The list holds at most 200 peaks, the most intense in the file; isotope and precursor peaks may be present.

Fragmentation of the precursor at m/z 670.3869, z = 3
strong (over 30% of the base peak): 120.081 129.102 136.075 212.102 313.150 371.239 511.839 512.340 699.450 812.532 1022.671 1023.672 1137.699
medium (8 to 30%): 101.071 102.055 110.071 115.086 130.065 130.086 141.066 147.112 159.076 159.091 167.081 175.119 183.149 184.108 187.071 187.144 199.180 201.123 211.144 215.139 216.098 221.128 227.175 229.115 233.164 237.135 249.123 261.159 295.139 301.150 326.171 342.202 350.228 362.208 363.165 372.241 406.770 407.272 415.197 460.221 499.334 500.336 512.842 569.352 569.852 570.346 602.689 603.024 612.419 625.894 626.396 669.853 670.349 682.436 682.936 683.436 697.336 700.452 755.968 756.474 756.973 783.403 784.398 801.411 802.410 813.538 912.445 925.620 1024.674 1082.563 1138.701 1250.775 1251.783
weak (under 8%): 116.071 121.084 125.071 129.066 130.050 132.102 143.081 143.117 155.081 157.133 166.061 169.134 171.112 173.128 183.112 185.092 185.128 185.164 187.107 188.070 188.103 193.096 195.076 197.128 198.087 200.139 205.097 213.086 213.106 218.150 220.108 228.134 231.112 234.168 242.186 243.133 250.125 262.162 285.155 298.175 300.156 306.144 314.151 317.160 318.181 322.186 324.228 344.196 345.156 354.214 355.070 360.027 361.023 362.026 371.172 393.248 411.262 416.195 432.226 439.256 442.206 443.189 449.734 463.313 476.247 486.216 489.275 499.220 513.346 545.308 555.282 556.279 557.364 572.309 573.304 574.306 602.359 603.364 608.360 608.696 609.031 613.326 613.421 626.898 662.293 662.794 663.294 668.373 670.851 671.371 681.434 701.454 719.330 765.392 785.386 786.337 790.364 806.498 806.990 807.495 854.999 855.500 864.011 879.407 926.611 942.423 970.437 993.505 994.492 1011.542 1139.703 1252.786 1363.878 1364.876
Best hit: ADPNTFLLDPLLSLKPVR (almost certain, 99%)
Molecular formula: C93H153N23O26
Precursor mass error: +1.6 ppm
Share of listed intensity explained: 67%
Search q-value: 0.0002
Protein match: Eukaryotic translation initiation factor 3 subunit M (eIF3m, Q7JVI3)
Residues: 214-231
Taxon: Drosophila melanogaster
Neutral mass: 2008.139 Da
Peptide ends: one end was not made by the enzyme
Stretches of unproven order: A1-D2, P3-N4, P16-V17
Fragment annotation: 120.081 -> immonium F | 121.084 -> immonium F iso1 | 159.076 -> a2 | 169.134 -> int. PV-CO | 173.128 -> int. LS-CO | 175.119 -> y1 | 183.112 -> int. LS-H2O | 183.149 -> int. PL-CO | 184.108 -> int. PN-CO | 185.092 -> int. DP-CO | 187.071 -> b2 | 188.103 -> int. NT-CO | 197.128 -> int. PV | 198.087 -> int. NT-H2O | 199.180 -> int. LL-CO | 201.123 -> int. LS | 211.144 -> int. PL | 212.102 -> int. PN | 213.086 -> int. DP | 213.106 -> int. PN iso1 | 216.098 -> int. NT | 221.128 -> int. TF-CO | 227.175 -> int. LL | 231.112 -> int. TF-H2O | 233.164 -> int. FL-CO | 234.168 -> int. FL-CO iso1 | 242.186 -> int. LK | 249.123 -> int. TF | 250.125 -> int. TF iso1 | 261.159 -> int. FL | 262.162 -> int. FL iso1 | 295.139 -> int. PNT-H2O | 313.150 -> int. PNT | 314.151 -> int. PNT iso1 | 324.228 -> int. PLL | 326.171 -> int. LDP | 342.202 -> int. LLD | 344.196 -> int. TFL-H2O | 345.156 -> int. NTF-H2O | 350.228 -> y6²⁺ | 354.214 -> y3-NH3 | 362.208 -> int. TFL | 363.165 -> int. NTF | 371.239 -> y3 | 372.241 -> y3 iso1 | 406.770 -> y7²⁺ | 407.272 -> y7²⁺ iso1 | 411.262 -> int. PLLS | 439.256 -> int. LLDP | 460.221 -> int. PNTF | 463.313 -> y8²⁺ | 476.247 -> int. NTFL | 499.334 -> y4 | 500.336 -> y4 iso1 | 511.839 -> y9²⁺ | 512.340 -> y9²⁺ iso1 | 512.842 -> y9²⁺ iso2 | 513.346 -> y9²⁺ iso3 | 569.352 -> y10²⁺ | 569.852 -> y10²⁺ iso1 | 573.304 -> int. PNTFL | 574.306 -> int. PNTFL iso1 | 608.360 -> y16³⁺ | 608.696 -> y16³⁺ iso1 | 609.031 -> y16³⁺ iso2 | 612.419 -> y5 | 613.421 -> y5 iso1 | 625.894 -> y11²⁺ | 626.396 -> y11²⁺ iso1 | 626.898 -> y11²⁺ iso2 | 681.434 -> y6-H2O | 682.436 -> y12²⁺ | 682.936 -> y12²⁺ iso1 | 683.436 -> y12²⁺ iso2 | 699.450 -> y6 | 700.452 -> y6 iso1 | 701.454 -> y6 iso2 | 755.968 -> y13²⁺ | 756.474 -> y13²⁺ iso1 | 756.973 -> y13²⁺ iso2 | 806.498 -> y14²⁺ | 812.532 -> y7 | 813.538 -> y7 iso1 | 854.999 -> y15-NH3²⁺ | 855.500 -> y15-NH3²⁺ iso1 | 925.620 -> y8 | 1022.671 -> y9 | 1023.672 -> y9 iso1 | 1024.674 -> y9 iso2 | 1137.699 -> y10 | 1138.701 -> y10 iso1 | 1139.703 -> y10 iso2 | 1250.775 -> y11 | 1251.783 -> y11 iso1 | 1252.786 -> y11 iso2

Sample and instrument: Material from Drosophila melanogaster was analysed. The digestion used trypsin. Note that the data were acquired on Q Exactive with HCD fragmentation.